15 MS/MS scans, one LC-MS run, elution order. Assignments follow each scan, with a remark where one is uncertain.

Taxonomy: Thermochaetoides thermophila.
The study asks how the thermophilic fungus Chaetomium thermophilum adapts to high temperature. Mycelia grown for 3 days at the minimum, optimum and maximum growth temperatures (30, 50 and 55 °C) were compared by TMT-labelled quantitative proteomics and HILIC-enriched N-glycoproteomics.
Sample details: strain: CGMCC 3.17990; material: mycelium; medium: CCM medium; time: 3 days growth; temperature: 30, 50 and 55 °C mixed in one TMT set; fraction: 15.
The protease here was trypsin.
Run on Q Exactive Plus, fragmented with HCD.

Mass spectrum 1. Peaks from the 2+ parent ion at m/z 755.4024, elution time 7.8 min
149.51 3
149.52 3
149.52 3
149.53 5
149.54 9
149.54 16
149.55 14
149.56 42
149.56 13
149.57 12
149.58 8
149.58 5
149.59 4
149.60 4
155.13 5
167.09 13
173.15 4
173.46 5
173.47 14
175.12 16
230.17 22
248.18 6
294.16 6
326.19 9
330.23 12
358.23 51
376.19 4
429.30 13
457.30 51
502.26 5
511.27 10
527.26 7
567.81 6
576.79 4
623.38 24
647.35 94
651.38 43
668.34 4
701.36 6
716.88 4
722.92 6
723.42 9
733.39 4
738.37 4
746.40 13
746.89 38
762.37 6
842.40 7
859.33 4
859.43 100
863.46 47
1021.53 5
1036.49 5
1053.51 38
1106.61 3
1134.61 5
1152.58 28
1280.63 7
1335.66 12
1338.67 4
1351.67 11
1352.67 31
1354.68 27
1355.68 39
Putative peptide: (tmt)-QVH(cam)PDTGISNR (prob. 90%)
Modifications: a TMT 6/10/11-plex tag on the N-terminus and carbamidomethylation on H3
Error: +0.3 ppm
Bonds covered: 8 of 10
Protein: Histone H2B (CTHT_0048210, G0SAY2)
Position in protein: 61-71
Taxon: Chaetomium thermophilum
Fragment assignments: 859.43 [y8+]; 647.35 [y6+]; 358.23 [b1+]; 457.30 [b2+]; 863.46 [b5+]; 651.38 [b3+]; 746.89 [p-NH3++]; 1053.51 [y9+]; 1152.58 [y10+]; 623.38 [a3+]; 230.17 [whole tag]; 175.12 [y1+]; 429.30 [a2+]; 746.40 [p-H2O++]; 330.23 [a1+]; 511.27 [b7++]; 842.40 [y8-NH3+]; 527.26 [y9++]; 294.16 [int(VH(cam))]; 762.37 [y7+]; 567.81 [b8++]; 1134.61 [b8+]; 1021.53 [b7+]; 502.26 [b7-H2O++]; 1036.49 [y9-NH3+]; 376.19 [y3+]; 668.34 [b10++]; 576.79 [y10++]; 1106.61 [a8+]

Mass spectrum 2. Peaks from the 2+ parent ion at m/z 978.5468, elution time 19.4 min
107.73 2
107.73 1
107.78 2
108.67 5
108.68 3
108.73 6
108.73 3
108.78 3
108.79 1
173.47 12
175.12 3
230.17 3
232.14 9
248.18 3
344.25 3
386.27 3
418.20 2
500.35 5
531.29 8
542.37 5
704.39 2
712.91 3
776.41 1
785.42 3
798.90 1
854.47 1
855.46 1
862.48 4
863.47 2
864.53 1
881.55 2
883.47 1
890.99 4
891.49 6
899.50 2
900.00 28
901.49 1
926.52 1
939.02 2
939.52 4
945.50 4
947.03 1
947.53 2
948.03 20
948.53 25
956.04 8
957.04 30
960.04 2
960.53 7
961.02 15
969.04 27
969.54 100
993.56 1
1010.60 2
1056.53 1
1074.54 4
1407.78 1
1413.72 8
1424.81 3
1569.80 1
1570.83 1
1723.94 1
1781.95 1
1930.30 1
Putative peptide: (tmt)-RRPIEETLAEIGEGR at M+1 (prob. 99%)
Modifications: a TMT 6/10/11-plex tag on the N-terminus
Bonds covered: 8 of 14
Protein: NADH-ubiquinone oxidoreductase-like protein (CTHT_0016630, G0S2B3)
Position in protein: 152-166
Taxon: Chaetomium thermophilum
Fragment assignments: 969.54 [p-NH3++]; 969.04 [p-H2O++]; 232.14 [y2+]; 1413.72 [y13+]; 531.29 [y5+]; 891.49 [b14++ M+1]; 542.37 [b2+]; 890.99 [b14++]; 862.48 [b13++]; 1074.54 [y10+]; 945.50 [y9+]; 386.27 [b1+]; 230.17 [whole tag]; 175.12 [y1+]; 712.91 [b10++]; 1424.81 [b10+]; 785.42 [y14++]; 881.55 [b5+]; 1010.60 [b6+]; 704.39 [b10-NH3++]; 418.20 [y4+]; 1407.78 [b10-NH3+]; 1056.53 [y10-H2O+]; 993.56 [b6-NH3+]; 864.53 [b5-NH3+]; 1723.94 [b13+]; 776.41 [y14-H2O++]

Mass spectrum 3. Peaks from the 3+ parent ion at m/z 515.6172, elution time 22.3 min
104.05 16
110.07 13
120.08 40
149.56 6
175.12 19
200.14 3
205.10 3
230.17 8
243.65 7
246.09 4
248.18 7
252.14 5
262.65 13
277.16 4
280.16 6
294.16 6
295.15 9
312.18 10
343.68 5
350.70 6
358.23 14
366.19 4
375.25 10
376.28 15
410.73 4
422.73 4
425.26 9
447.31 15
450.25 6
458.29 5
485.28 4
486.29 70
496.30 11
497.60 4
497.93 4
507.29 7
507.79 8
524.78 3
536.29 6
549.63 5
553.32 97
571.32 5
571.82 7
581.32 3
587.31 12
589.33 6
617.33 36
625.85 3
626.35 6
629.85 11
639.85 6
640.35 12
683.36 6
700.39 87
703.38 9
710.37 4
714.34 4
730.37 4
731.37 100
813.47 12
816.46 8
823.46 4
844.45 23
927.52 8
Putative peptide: (tmt)-QQMNIFGAIHR at M+1 (prob. 99%)
Modifications: a TMT 6/10/11-plex tag on the N-terminus
Bonds covered: 10 of 10
Protein: Alpha-1,4 glucan phosphorylase (CTHT_0039120, G0S3W5)
Position in protein: 626-636
Taxon: Chaetomium thermophilum
Fragment assignments: 731.37 [b4+]; 553.32 [y5+]; 700.39 [y6+]; 486.29 [b2+]; 120.08 [F immonium]; 617.33 [b3+]; 844.45 [b5+]; 175.12 [y1+]; 104.05 [M immonium]; 358.23 [b1+]; 110.07 [H immonium]; 813.47 [y7+]; 496.30 [y4+]; 312.18 [y2+]; 703.38 [a4+]; 425.26 [y3+]; 295.15 [y2-NH3+]; 816.46 [a5+]; 230.17 [whole tag]; 927.52 [y8+]; 589.33 [a3+]; 536.29 [y5-NH3+]; 683.36 [y6-NH3+]; 350.70 [y6++]; 458.29 [a2+]; 246.09 [int(MN)]; 277.16 [y5++]; 714.34 [b4-NH3+]; 205.10 [int(FG)]

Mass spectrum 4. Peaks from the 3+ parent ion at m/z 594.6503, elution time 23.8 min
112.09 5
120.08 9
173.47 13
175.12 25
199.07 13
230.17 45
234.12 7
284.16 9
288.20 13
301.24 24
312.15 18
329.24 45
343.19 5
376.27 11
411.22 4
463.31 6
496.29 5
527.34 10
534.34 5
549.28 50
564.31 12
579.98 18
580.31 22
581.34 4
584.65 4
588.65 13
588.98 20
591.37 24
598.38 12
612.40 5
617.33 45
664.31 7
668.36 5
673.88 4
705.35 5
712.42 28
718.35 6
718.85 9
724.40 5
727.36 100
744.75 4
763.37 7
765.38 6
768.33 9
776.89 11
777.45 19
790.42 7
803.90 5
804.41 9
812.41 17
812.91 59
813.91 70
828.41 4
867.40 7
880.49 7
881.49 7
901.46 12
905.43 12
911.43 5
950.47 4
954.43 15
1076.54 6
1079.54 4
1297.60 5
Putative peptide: none found

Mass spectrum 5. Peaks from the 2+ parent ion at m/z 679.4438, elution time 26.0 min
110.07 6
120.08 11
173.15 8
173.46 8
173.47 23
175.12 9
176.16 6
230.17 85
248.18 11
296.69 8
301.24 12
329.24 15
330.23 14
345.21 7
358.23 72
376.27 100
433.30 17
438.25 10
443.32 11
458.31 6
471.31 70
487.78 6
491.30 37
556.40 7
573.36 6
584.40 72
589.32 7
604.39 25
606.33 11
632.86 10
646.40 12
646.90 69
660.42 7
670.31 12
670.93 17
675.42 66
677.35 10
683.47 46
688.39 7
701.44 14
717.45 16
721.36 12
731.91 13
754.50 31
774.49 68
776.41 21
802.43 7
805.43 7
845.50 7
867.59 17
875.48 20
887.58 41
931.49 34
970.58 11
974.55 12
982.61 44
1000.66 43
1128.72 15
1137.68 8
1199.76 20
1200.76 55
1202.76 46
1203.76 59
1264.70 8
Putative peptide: (tmt)-QLIVALN(deam)K(tmt) (prob. 99%)
Modifications: a TMT 6/10/11-plex tag on the N-terminus, deamidation on N7 and a TMT 6/10/11-plex tag on K8
Error: -1.2 ppm
Bonds covered: 7 of 7
Protein: Elongation factor 1-alpha (CTHT_0012210, G0S136)
Position in protein: 148-155
Taxon: Chaetomium thermophilum
Fragment assignments: 376.27 [y1+]; 230.17 [whole tag]; 358.23 [b1+]; 584.40 [b3+]; 471.31 [b2+]; 774.49 [y5+]; 675.42 [y4+]; 683.47 [b4+]; 982.61 [b7+]; 1000.66 [y7+]; 887.58 [y6+]; 491.30 [y2+]; 754.50 [b5+]; 604.39 [y3+]; 867.59 [b6+]; 670.93 [p-NH3++]; 330.23 [a1+]; 443.32 [a2+]; 556.40 [a3+]

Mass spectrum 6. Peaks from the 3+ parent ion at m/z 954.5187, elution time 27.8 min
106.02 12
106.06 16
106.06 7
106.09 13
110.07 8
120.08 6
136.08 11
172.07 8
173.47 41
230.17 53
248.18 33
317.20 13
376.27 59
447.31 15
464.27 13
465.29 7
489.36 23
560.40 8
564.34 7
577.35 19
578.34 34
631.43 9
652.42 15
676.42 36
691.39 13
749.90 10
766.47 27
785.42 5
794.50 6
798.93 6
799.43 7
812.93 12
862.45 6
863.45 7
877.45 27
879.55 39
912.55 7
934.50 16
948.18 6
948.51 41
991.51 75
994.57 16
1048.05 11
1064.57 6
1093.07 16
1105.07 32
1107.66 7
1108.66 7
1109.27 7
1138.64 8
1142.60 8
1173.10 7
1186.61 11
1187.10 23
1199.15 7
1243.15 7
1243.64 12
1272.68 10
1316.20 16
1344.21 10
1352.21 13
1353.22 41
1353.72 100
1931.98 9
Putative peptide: (tmt)-SFIVPRPEPENEELDINYIK(tmt) at M+1 (prob. 99%)
Modifications: a TMT 6/10/11-plex tag on the N-terminus and a TMT 6/10/11-plex tag on K20
Bonds covered: 15 of 19
Protein: Putative amino acid transporter protein (CTHT_0061430, G0SFB2)
Position in protein: 204-223
Taxon: Chaetomium thermophilum
Fragment assignments: 991.51 [b15++]; 376.27 [y1+]; 230.17 [whole tag]; 948.51 [p-NH3+++]; 879.55 [y5+]; 676.42 [b4+]; 578.34 [b8++]; 1105.07 [b17++]; 766.47 [y4+]; 877.45 [b13++]; 489.36 [y2+]; 1187.10 [b18++ M+1]; 577.35 [b3+]; 994.57 [y6+]; 1093.07 [y16++]; 652.42 [y3+]; 317.20 [b1+]; 691.39 [b10++]; 464.27 [b2+]; 812.93 [b12++]; 1186.61 [b18++]; 1048.05 [b16++]; 136.08 [Y immonium]; 1272.68 [y19++]; 1931.98 [y14+]; 1142.60 [y17++]; 1138.64 [b8-NH3+]; 1199.15 [y18++]; 1108.66 [y7+ M+1]; 912.55 [b6-NH3+]; 1243.15 [b19++]; 1107.66 [y7+]; 465.29 [b6++]; 948.18 [p-H2O+++]; 120.08 [F immonium]

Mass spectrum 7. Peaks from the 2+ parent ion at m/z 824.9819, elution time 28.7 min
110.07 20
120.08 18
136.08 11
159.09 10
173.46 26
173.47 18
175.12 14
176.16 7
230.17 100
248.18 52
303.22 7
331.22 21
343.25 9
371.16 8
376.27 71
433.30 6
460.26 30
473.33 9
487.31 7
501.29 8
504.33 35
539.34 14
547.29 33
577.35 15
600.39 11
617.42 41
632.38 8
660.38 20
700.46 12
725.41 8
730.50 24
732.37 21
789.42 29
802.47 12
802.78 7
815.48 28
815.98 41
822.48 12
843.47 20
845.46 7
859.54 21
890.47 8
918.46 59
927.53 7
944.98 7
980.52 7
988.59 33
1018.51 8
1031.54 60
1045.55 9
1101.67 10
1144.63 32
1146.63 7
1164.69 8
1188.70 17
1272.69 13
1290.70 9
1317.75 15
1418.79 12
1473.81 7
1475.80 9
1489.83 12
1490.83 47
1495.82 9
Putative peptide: (tmt)-TESIEEILQK(tmt) at M+1 (prob. 99%)
Modifications: a TMT 6/10/11-plex tag on the N-terminus and a TMT 6/10/11-plex tag on K10
Bonds covered: 9 of 9
Protein: Putative transcription elongation factor (CTHT_0060860, G0SF55)
Position in protein: 161-170
Taxon: Chaetomium thermophilum
Fragment assignments: 230.17 [whole tag]; 376.27 [y1+]; 1031.54 [b7+]; 918.46 [b6+]; 617.42 [y3+]; 815.98 [p-H2O++ M+1]; 504.33 [y2+]; 988.59 [y6+]; 547.29 [b3+]; 1144.63 [b8+]; 460.26 [b2+]; 789.42 [b5+]; 815.48 [p-H2O++]; 730.50 [y4+]; 331.22 [b1+]; 859.54 [y5+]; 660.38 [b4+]; 1188.70 [y8+]; 1317.75 [y9+]; 1272.69 [b9+]; 600.39 [y3-NH3+]; 1101.67 [y7+]; 632.38 [a4+]; 487.31 [y2-NH3+]; 303.22 [a1+]

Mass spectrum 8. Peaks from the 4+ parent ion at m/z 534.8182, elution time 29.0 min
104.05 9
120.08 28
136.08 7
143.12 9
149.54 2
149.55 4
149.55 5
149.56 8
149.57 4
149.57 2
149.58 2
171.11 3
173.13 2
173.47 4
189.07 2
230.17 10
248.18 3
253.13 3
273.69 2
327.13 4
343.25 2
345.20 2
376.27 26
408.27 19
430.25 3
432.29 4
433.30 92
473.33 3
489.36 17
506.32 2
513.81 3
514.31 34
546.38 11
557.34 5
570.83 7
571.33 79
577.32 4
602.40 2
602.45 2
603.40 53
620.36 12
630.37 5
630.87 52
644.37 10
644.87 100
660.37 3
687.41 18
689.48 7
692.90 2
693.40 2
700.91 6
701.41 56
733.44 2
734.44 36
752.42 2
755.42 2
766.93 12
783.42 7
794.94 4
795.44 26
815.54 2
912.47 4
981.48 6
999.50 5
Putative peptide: (tmt)-DIK(tmt)PDNFLMGIGK(tmt) at M+1 (prob. 99%)
Modifications: a TMT 6/10/11-plex tag on the N-terminus, a TMT 6/10/11-plex tag on K3 and a TMT 6/10/11-plex tag on K13
Bonds covered: 10 of 12
Protein: non-specific serine/threonine protein kinase (CTHT_0007940, G0RZX2)
Position in protein: 139-151
Taxon: Chaetomium thermophilum
Fragment assignments: 644.87 [b7++]; 433.30 [y2+]; 571.33 [b6++]; 701.41 [b8++]; 603.40 [y4+]; 734.44 [y5+]; 514.31 [b5++]; 120.08 [F immonium]; 795.44 [b10++]; 376.27 [y1+]; 408.27 [b3++]; 766.93 [b9++]; 546.38 [y3+]; 230.17 [whole tag]; 143.12 [int(GI-CO)]; 104.05 [M immonium]; 327.13 [int(PDN)]; 171.11 [int(GI)]; 345.20 [b1+]; 189.07 [int(MG)]; 693.40 [b8-NH3++ M+1]; 273.69 [y3++]; 815.54 [b3+]; 692.90 [b8-NH3++]

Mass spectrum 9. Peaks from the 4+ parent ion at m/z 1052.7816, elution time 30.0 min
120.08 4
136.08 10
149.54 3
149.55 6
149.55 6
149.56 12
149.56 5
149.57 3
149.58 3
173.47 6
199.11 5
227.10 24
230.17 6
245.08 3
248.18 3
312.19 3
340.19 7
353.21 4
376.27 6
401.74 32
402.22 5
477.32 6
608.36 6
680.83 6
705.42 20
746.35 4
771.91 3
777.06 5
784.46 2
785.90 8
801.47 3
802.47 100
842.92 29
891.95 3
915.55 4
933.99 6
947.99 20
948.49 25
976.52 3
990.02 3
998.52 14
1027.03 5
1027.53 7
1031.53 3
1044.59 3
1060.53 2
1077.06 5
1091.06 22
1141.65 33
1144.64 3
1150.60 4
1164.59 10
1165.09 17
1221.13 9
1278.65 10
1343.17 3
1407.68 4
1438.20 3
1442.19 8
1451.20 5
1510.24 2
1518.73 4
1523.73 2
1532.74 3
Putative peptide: (tmt)-GDGTGEGSSINRPINPITGQFLDEESYPEIPPMTK(tmt) at M+3 (prob. 99%)
Modifications: a TMT 6/10/11-plex tag on the N-terminus and a TMT 6/10/11-plex tag on K35
Bonds covered: 23 of 34
Protein: Guanine nucleotide exchange factor synembryn-like protein (CTHT_0058870, G0SCZ0)
Position in protein: 380-414
Taxon: Chaetomium thermophilum
Fragment assignments: 802.47 [y5+]; 1141.65 [y8+]; 401.74 [y5++]; 842.92 [b15++]; 948.49 [b17++ M+1]; 227.10 [int(PE)]; 1091.06 [b20++]; 947.99 [b17++]; 705.42 [y4+]; 1165.09 [b21++ M+1]; 998.52 [b18++]; 136.08 [Y immonium]; 1164.59 [b21++]; 1278.65 [b23++]; 1221.13 [b22++]; 1442.19 [b26-H2O++]; 785.90 [b14++]; 1027.53 [b19++ M+1]; 340.19 [int(PEI)]; 477.32 [y2+]; 608.36 [y3+]; 376.27 [y1+]; 680.83 [b12++]; 230.17 [whole tag]; 1027.03 [b19++]; 402.22 [b2+]; 1451.20 [b26++]; 199.11 [int(PE-CO)]; 120.08 [F immonium]; 915.55 [y6+]; 746.35 [b6+]; 353.21 [y4++]; 1407.68 [b25++]; 1532.74 [b27++]; 1343.17 [b24++]; 245.08 [int(DE)]; 312.19 [int(PIT)]; 1044.59 [y7+]; 1523.73 [b27-H2O++]; 784.46 [y5-H2O+]

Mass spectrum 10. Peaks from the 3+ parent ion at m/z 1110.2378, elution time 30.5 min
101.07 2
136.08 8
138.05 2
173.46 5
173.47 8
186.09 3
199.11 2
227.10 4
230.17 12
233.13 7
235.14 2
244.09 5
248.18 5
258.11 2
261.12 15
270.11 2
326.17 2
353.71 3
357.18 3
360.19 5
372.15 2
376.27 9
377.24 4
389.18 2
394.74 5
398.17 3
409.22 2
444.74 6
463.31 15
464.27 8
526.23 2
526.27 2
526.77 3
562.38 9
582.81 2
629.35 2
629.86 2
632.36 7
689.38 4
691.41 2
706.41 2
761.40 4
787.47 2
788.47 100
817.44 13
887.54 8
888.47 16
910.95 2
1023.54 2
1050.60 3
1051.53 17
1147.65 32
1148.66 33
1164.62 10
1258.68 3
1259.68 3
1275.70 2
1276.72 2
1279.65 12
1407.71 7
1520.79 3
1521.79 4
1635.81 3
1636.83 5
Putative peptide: (tmt)-FSPAGQAYLDQLDQGTEQPYVPEVSK(tmt) at M+3 (prob. 98%)
Modifications: a TMT 6/10/11-plex tag on the N-terminus and a TMT 6/10/11-plex tag on K26
Bonds covered: 21 of 25
Protein: Uncharacterized protein (CTHT_0057340, G0SCI4)
Position in protein: 234-259
Taxon: Chaetomium thermophilum
Fragment assignments: 788.47 [y5+]; 1148.66 [y8+ M+1]; 1147.65 [y8+]; 1051.53 [b8+]; 888.47 [b7+]; 463.31 [y2+]; 261.12 [int(PY)]; 817.44 [b6+]; 230.17 [whole tag]; 1279.65 [b10+]; 1164.62 [b9+]; 562.38 [y3+]; 376.27 [y1+]; 887.54 [y6+]; 136.08 [Y immonium]; 464.27 [b2+]; 233.13 [int(PY-CO)]; 1407.71 [b11+]; 632.36 [b4+]; 244.09 [int(DQ)]; 1636.83 [b13+ M+1]; 394.74 [y5++]; 360.19 [int(PYV)]; 227.10 [int(PE)]; 689.38 [b5+]; 1521.79 [b12+ M+1]; 377.24 [b1+]; 1259.68 [y9-NH3+ M+1]; 357.18 [int(LDQ)]; 1520.79 [b12+]; 1635.81 [b13+]; 1050.60 [y7+]; 1258.68 [y9-NH3+]; 186.09 [int(GQ)]; 691.41 [y4+]; 629.86 [y9-H2O++ M+1]; 1275.70 [y9+]; 101.07 [Q immonium]; 326.17 [int(VPE)]; 389.18 [int(QPY)]; 629.35 [y9-H2O++]; 1023.54 [a8+]; 199.11 [int(PE-CO)]; 258.11 [int(EQ)]

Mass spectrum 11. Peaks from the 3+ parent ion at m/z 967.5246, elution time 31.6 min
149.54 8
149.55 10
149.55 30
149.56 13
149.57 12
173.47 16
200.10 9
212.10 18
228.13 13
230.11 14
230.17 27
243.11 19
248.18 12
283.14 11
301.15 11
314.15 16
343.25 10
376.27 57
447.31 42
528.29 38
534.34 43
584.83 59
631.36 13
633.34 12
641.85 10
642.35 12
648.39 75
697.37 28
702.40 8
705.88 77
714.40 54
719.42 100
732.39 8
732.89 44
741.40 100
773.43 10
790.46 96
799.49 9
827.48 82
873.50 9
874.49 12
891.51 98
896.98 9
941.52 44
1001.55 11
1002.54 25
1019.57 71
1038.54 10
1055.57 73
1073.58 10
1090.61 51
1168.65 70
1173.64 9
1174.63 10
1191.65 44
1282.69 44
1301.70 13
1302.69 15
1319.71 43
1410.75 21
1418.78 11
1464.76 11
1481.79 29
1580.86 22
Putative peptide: (tmt)-LNQEINNLNQAVQTAQTAANSAK(tmt) at M+1 (prob. 99%)
Modifications: a TMT 6/10/11-plex tag on the N-terminus and a TMT 6/10/11-plex tag on K23
Bonds covered: 20 of 22
Protein: Protein MLP1 homolog (MLP1, G0SA56)
Position in protein: 164-186
Taxon: Chaetomium thermophilum
Fragment assignments: 719.42 [y5+]; 891.51 [y7+]; 790.46 [y6+]; 827.48 [b5+]; 648.39 [y4+]; 1055.57 [b7+]; 1019.57 [y8+]; 1168.65 [b8+]; 376.27 [y1+]; 714.40 [b4+]; 1090.61 [y9+]; 1282.69 [b9+]; 1191.65 [y10+]; 941.52 [b6+]; 1319.71 [y11+]; 534.34 [y3+]; 447.31 [y2+]; 1481.79 [b11+]; 697.37 [b4-NH3+]; 230.17 [whole tag]; 1002.54 [y8-NH3+]; 1580.86 [b12+]; 1410.75 [b10+]; 243.11 [int(NQ)]; 212.10 [int(QT-H2O)]; 314.15 [int(NQA)]; 1302.69 [y11-NH3+]; 230.11 [int(QT)]; 631.36 [y4-NH3+]; 228.13 [int(IN)]; 1301.70 [y11-H2O+]; 874.49 [y7-NH3+]; 301.15 [int(QTA)]; 1001.55 [y8-H2O+]; 283.14 [int(QTA-H2O)]; 1418.78 [y12+]; 1464.76 [b11-NH3+]; 1073.58 [y9-NH3+]; 1174.63 [y10-NH3+]; 1038.54 [b7-NH3+]; 773.43 [y6-NH3+]; 343.25 [b1+]; 799.49 [a5+]; 200.10 [int(QA)]; 873.50 [y7-H2O+]; 1173.64 [y10-H2O+]; 702.40 [y5-NH3+]

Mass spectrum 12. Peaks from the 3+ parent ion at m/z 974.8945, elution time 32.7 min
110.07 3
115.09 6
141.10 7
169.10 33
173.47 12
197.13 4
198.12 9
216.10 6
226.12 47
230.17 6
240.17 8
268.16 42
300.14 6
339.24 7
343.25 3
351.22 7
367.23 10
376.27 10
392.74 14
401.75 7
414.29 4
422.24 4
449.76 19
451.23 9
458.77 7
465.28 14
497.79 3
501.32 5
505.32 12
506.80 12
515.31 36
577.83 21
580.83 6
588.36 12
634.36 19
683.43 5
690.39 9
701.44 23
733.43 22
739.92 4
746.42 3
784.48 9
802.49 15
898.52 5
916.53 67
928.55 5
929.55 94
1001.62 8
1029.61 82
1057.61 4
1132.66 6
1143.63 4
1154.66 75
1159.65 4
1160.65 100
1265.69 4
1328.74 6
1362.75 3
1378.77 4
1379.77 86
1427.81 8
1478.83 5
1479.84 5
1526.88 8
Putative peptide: (tmt)-IASSITNLMP(ox)AVVPQPQPVVEEK(tmt) at M+1 (prob. 75%) or (tmt)-IASSITNLM(ox)PAVVPQPQPVVEEK(tmt) at M+1 (prob. 10%)
The doubt is over which residue is modified.
Protein: Putative high mobility group protein (CTHT_0060550, G0SF24)
Position in protein: 102-124
Taxon: Chaetomium thermophilum
Fragment assignments, assuming the first: 1160.65 [b9+]; 929.55 [y6+]; 1379.77 [y10+]; 1029.61 [b8+]; 1154.66 [y8+]; 916.53 [b7+]; 226.12 [int(PQ)]; 701.44 [b5+]; 733.43 [y4+]; 577.83 [y8++]; 634.36 [y3+]; 802.49 [b6+]; 465.28 [y6++]; 588.36 [b4+]; 505.32 [y2+]; 376.27 [y1+]; 367.23 [int(AVVP)]; 690.39 [y10++]; 451.23 [int(PQPQ)]; 198.12 [int(PQ-CO)]; 784.48 [b6-H2O+]; 1001.62 [a8+]; 1132.66 [a9+]; 216.10 [int(TN)]; 230.17 [whole tag]; 1479.84 [y11+ M+1]; 1478.83 [y11+]; 898.52 [b7-H2O+]; 501.32 [b3+]; 683.43 [b5-H2O+]; 1143.63 [b9-NH3+]; 422.24 [int(VPQP)]; 1057.61 [y7+]; 197.13 [int(VP)]; 414.29 [b2+]; 1265.69 [y9-NH3+]; 739.92 [y11++]; 1362.75 [y10-NH3+]; 343.25 [b1+]

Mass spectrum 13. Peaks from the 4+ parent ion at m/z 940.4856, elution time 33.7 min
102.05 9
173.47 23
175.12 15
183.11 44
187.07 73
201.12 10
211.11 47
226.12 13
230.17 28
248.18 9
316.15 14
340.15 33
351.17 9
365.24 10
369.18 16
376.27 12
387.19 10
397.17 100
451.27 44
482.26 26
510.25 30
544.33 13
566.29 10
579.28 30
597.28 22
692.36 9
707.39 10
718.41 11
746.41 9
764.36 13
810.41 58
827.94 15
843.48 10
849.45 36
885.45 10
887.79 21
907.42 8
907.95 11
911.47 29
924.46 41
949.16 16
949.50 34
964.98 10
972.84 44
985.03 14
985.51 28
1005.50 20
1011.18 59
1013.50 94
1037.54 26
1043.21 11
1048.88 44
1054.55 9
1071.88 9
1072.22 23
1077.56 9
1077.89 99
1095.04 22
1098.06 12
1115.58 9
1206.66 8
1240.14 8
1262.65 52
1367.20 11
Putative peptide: (tmt)-QVEGLSLDALADK(tmt)YPNC(cam)YPQINPFDLYR at M+1 (prob. 75%) or (tmt)-QVEGLSLDALADK(tmt)YPN(deam)C(cam)YPQINPFDLYR (prob. 15%)
The 1 Da shift has two readings: isotope or deamidation.
Protein: arginine--tRNA ligase (CTHT_0039930, G0S8Q1)
Position in protein: 13-40
Taxon: Chaetomium thermophilum
Fragment assignments, assuming the first: 810.41 [y6+]; 1262.65 [y10+]; 451.27 [y3+]; 924.46 [y7+]; 230.17 [whole tag]; 1037.54 [y8+]; 175.12 [y1+]; 843.48 [b6+]; 566.29 [y4+]; 102.05 [E immonium]; 907.42 [y7-NH3+]; 1240.14 [b18-NH3++]

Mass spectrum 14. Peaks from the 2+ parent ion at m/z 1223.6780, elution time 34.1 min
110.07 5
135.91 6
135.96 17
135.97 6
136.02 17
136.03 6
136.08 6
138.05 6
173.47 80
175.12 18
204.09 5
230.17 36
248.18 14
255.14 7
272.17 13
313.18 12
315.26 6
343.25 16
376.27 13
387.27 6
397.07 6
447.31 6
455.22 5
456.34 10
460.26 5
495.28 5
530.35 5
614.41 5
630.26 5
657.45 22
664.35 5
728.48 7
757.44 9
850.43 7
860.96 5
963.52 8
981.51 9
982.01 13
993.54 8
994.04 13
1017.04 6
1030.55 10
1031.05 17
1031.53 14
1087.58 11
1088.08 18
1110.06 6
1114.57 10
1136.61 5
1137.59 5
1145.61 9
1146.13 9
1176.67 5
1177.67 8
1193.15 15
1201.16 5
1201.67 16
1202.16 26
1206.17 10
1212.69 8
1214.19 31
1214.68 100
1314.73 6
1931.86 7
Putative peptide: (tmt)-TEFGWLLVRPMEIC(cam)VIPR at M+1 (prob. 90%)
Modifications: a TMT 6/10/11-plex tag on the N-terminus and carbamidomethylation on C14
Bonds covered: 10 of 17
Protein: homogentisate 1,2-dioxygenase (CTHT_0044520, G0S946)
Position in protein: 178-195
Taxon: Chaetomium thermophilum
Fragment assignments: 230.17 [whole tag]; 175.12 [y1+]; 1088.08 [b16++ M+1]; 1031.05 [b15++]; 982.01 [b14++ M+1]; 994.04 [y16++ M+1]; 272.17 [y2+]; 1087.58 [b16++]; 1114.57 [y9+]; 981.51 [b14++]; 757.44 [y6+]; 963.52 [b6+]; 993.54 [y16++]; 255.14 [y2-NH3+]; 850.43 [b5+]; 1314.73 [b9-NH3+]; 460.26 [b2+]; 664.35 [b4+]

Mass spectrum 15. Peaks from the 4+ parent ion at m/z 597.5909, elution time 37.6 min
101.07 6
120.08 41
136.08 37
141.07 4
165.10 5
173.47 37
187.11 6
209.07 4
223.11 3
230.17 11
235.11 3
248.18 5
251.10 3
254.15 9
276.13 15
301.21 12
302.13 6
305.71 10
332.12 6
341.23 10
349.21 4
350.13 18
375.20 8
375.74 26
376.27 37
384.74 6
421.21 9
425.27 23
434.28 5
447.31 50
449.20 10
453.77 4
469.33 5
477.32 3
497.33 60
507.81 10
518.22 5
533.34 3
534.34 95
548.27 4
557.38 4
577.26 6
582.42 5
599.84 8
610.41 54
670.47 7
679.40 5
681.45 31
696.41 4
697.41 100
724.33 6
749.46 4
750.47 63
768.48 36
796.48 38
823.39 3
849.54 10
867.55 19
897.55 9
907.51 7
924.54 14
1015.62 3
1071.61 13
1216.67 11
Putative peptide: (tmt)-APVLASVFSDVFQVYSAK(tmt) at M+1 (prob. 99%)
Modifications: a TMT 6/10/11-plex tag on the N-terminus and a TMT 6/10/11-plex tag on K18
Bonds covered: 14 of 17
Protein: Velvet domain-containing protein (CTHT_0053680, G0SBI3)
Position in protein: 329-346
Taxon: Chaetomium thermophilum
Fragment assignments: 697.41 [y4+]; 534.34 [y3+]; 750.47 [b6-H2O+]; 497.33 [b3+]; 610.41 [b4+]; 447.31 [y2+]; 120.08 [F immonium]; 796.48 [y5+]; 376.27 [y1+]; 136.08 [Y immonium]; 768.48 [b6+]; 681.45 [b5+]; 867.55 [b7+]; 350.13 [int(FSD)]; 276.13 [int(FQ)]; 924.54 [y6+]; 1071.61 [y7+]; 301.21 [b1+]; 1216.67 [b10+]; 230.17 [whole tag]; 849.54 [b7-H2O+]; 449.20 [int(VFSD)]; 421.21 [int(SVFS)]; 375.20 [int(VFQ)]; 907.51 [y6-NH3+]; 187.11 [int(SV)]; 101.07 [Q immonium]; 302.13 [int(SDV)]; 332.12 [int(FSD-H2O)]; 679.40 [y4-H2O+]; 582.42 [a4+]; 469.33 [a3+]; 453.77 [y6-H2O++]; 349.21 [y4++]; 235.11 [int(FS)]; 251.10 [int(YS)]; 223.11 [int(YS-CO)]